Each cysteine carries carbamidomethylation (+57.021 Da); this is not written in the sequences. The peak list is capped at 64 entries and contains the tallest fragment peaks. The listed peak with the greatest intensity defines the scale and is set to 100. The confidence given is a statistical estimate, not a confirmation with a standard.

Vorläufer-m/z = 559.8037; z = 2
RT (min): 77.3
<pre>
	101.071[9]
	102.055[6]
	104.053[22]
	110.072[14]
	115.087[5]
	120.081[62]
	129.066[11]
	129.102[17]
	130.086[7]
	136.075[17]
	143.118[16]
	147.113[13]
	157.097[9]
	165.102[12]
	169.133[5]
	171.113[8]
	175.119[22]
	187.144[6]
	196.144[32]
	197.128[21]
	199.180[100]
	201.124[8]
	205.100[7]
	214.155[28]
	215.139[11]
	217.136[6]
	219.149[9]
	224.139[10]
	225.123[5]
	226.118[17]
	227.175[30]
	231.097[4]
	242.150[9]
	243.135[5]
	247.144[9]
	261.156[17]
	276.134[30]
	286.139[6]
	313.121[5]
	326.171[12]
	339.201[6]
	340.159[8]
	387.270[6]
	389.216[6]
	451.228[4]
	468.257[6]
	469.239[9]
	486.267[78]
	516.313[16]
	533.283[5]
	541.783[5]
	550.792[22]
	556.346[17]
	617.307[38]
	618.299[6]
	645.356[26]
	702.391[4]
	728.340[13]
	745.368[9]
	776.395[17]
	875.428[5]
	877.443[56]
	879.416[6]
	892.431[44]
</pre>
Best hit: LIFQMPQNK (99%)
Modifications: none
Formula: C51H83N13O13S
Monoisotopic mass: 1117.5954 Da
Precursor error: -2.3 ppm
Share of listed intensity explained: 51%
Bonds covered: 7 of 8
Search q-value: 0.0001
Observed mass: 1117.593 Da
Order taken from the database: none
Fragment annotation: 101.071 -> immonium Q; 104.053 -> immonium M; 120.081 -> immonium F; 129.102 -> y1-H2O; 130.086 -> y1-NH3; 147.113 -> y1; 199.180 -> a2; 226.118 -> int PQ; 227.175 -> b2; 261.156 -> y2; 276.134 -> int FQ; 340.159 -> int PQN; 389.216 -> y3; 468.257 -> y4-H2O; 469.239 -> y4-NH3; 486.267 -> y4; 617.307 -> y5; 728.340 -> y6-NH3; 745.368 -> y6; 892.431 -> y7

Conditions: Organism: Homo sapiens. Experimental condition: material: tumor tissue; clinical group: papillary craniopharyngioma. Cleavage enzyme: trypsin. Tandem mass spectra were obtained on Q Exactive Plus by means of HCD fragmentation.